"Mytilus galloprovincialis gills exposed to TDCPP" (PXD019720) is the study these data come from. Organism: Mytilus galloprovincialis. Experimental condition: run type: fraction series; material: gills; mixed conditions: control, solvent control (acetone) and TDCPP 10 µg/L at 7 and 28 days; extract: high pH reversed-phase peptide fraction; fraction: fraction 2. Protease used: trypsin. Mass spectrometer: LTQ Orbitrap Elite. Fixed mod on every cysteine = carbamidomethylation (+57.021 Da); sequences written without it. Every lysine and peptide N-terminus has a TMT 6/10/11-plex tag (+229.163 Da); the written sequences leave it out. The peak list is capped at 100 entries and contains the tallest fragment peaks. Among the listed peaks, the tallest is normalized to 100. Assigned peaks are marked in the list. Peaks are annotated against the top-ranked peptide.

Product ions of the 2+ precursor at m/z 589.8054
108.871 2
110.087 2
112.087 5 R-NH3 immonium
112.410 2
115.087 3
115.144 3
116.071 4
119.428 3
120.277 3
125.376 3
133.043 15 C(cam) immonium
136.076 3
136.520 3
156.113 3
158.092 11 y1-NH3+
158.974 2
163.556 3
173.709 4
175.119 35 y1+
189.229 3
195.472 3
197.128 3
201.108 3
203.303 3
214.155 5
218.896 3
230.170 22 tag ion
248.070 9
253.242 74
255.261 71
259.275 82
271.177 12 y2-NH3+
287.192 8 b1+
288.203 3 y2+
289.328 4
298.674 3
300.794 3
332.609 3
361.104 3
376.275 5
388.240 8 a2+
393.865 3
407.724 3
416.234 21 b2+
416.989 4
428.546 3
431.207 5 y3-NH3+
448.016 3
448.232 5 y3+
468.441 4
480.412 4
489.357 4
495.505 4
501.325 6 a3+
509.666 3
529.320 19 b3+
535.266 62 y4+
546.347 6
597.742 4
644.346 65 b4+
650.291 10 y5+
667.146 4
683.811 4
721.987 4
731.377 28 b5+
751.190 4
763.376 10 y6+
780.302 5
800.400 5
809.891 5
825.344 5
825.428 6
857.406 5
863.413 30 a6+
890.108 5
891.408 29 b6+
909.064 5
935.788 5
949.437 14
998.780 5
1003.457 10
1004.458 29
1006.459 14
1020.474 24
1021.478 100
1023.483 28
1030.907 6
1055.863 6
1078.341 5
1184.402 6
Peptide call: GEIDSCLR
Match probability: 99%
Other contenders: none
PTMs: only the fixed ones; Chemical formula: C45[13C]4H84N13[15N]O17S; Calculated monoisotopic mass: 1177.5964 Da; Precursor error: -0.1 ppm; Matched intensity: 38%; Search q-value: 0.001; Protein match: Tektin (MGAL_10B037938, A0A8B6HQ37); Position in protein: 317-324; Measured neutral mass: 1177.596 Da